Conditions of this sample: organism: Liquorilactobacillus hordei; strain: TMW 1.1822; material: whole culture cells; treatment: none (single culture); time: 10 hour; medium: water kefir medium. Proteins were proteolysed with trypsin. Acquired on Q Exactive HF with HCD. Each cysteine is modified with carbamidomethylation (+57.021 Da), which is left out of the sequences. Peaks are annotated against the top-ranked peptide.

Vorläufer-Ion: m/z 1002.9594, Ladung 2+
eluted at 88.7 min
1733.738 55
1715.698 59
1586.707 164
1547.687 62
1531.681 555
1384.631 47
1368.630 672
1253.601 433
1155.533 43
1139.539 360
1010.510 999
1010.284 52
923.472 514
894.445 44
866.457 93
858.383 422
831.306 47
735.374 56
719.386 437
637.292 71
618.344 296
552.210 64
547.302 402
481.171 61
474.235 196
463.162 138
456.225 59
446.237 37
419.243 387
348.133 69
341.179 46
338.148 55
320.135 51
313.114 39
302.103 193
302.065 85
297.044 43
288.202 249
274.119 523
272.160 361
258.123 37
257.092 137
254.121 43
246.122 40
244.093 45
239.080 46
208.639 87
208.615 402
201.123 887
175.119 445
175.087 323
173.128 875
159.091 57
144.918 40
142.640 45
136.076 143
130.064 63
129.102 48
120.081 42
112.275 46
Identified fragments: y9 at 1010.510, b2 at 201.123, a2 at 173.128, y12 at 1368.630, y13 at 1531.681, internal AW[Oxidation] at 274.119, y8 at 923.472, y1 at 175.119, y6 at 719.386, y11 at 1253.601, y14-18(2+) at 858.383, y4 at 547.302, y3 at 419.243, b3 at 272.160, y10 at 1139.539, y5 at 618.344, y2 at 288.202, b4 at 474.235, imm. Y at 136.076, y7 at 866.457, b5 at 637.292, internal AW[Oxidation]YD at 552.210, internal W[Oxidation]YD at 481.171, b4-18 at 456.225, imm. W at 159.091, y14 at 1733.738, internal NE at 244.093, imm. F at 120.081, internal AW[Oxidation]-28 at 246.122, a4 at 446.237
Suggested sequence: TVAW[Oxidation]YDNESGFTAQMIR
Conf.: 0.99
Mods: oxidation on W4
Calculated monoisotopic mass: 2003.9047 Da
Explained intensity: 79%
Cleavages seen: 15 of 16
Neutral mass: 2003.904 Da
Residues the ladder does not order: T1-V2